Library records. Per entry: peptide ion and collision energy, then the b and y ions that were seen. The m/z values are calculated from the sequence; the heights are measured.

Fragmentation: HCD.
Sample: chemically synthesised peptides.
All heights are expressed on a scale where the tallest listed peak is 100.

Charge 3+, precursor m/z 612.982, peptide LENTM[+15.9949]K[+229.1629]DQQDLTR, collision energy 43
175.119   63 [y1]
243.134   48 [b2]
276.167   22 [y2]
357.177   8 [b3]
389.251   100 [y3]
458.225   2 [b4]
504.278   35 [y4]
616.843   27 [y8(2+)]
632.336   30 [y5]
690.361   3 [y9(2+)]
740.885   4 [y10(2+)]
760.395   46 [y6]
875.422   18 [y7]

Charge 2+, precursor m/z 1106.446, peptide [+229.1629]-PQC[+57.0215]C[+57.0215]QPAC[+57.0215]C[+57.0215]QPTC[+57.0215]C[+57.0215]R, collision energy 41
175.119   20 [y1]
335.150   10 [y2]
455.282   36 [b2]
495.180   13 [y3]
615.312   29 [b3]
693.281   47 [y5]
775.343   32 [b4]
903.401   100 [b5]
981.370   22 [y7]
1071.491   20 [b7]
1141.401   13 [y8]
1231.522   18 [b8]
1309.490   64 [y10]
1437.549   12 [y11]
1597.580   16 [y12]
1757.610   11 [y13]

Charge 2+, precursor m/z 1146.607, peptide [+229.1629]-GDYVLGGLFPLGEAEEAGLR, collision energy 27
175.119   20 [y1]
287.192   5 [b1]
288.203   2 [y2]
345.224   8 [y3]
402.219   100 [b2]
416.262   38 [y4]
545.304   26 [y5]
565.282   30 [b3]
664.350   83 [b4]
674.347   5 [y6]
745.384   29 [y7]
777.434   83 [b5]
834.456   27 [b6]
874.427   4 [y8]
891.477   17 [b7]
931.448   14 [y9]
1004.561   51 [b8]
1044.532   3 [y10]
1141.585   79 [y11]
1151.630   80 [b9]
1288.653   27 [y12]
1361.767   6 [b11]
1401.737   5 [y13]
1458.759   9 [y14]
1515.780   27 [y15]
1547.831   5 [b13]
1628.864   14 [y16]
1727.933   3 [y17]
1890.996   4 [y18]

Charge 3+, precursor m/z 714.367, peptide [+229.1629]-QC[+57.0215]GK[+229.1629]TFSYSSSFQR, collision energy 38
120.081   46 [immonium F]
175.119   100 [y1]
303.178   10 [y2]
358.229   54 [b1]
450.246   11 [y3]
466.773   18 [b4(2+)]
517.297   25 [b5(2+)]
518.259   15 [b2]
537.278   7 [y4]
575.281   9 [b3]
590.831   28 [b6(2+)]
624.310   17 [y5]
634.347   54 [b7(2+)]
711.342   28 [y6]
715.879   32 [b8(2+)]
759.395   34 [b9(2+)]
802.911   24 [b10(2+)]
812.420   15 [y12(2+)]
846.427   43 [b11(2+)]
874.405   15 [y7]
892.435   38 [y13(2+)]
961.437   28 [y8]
983.990   31 [b13(2+)]
1108.506   22 [y9]
1209.553   16 [y10]

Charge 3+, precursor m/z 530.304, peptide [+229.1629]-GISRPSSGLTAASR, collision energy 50
175.119   100 [y1]
262.151   13 [y2]
287.192   61 [b1]
322.208   7 [b4(2+)]
333.188   15 [y3]
370.734   3 [b5(2+)]
400.276   61 [b2]
404.225   22 [y4]
457.766   3 [b7(2+)]
486.277   31 [b8(2+)]
487.308   30 [b3]
505.273   25 [y5]
542.819   11 [b9(2+)]
593.343   15 [b10(2+)]
595.318   1 [y12(2+)]
618.357   6 [y6]
628.862   3 [b11(2+)]
643.409   3 [b4]
675.378   17 [y7]
762.410   19 [y8]
827.494   3 [b6]
849.442   21 [y9]
946.495   35 [y10]
971.547   4 [b8]
1084.631   2 [b9]
1102.596   1 [y11]

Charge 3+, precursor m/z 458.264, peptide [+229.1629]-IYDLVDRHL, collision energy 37
132.102   4 [y1]
213.135   2 [y3(2+)]
269.161   10 [y2]
320.182   4 [y5(2+)]
343.254   28 [b1]
376.724   1 [y6(2+)]
425.262   12 [y3]
506.318   19 [b2]
540.289   37 [y4]
552.816   9 [b7(2+)]
621.345   100 [b3]
639.357   27 [y5]
734.429   13 [b4]
752.441   4 [y6]
833.497   1 [b5]
867.468   2 [y7]
948.524   2 [b6]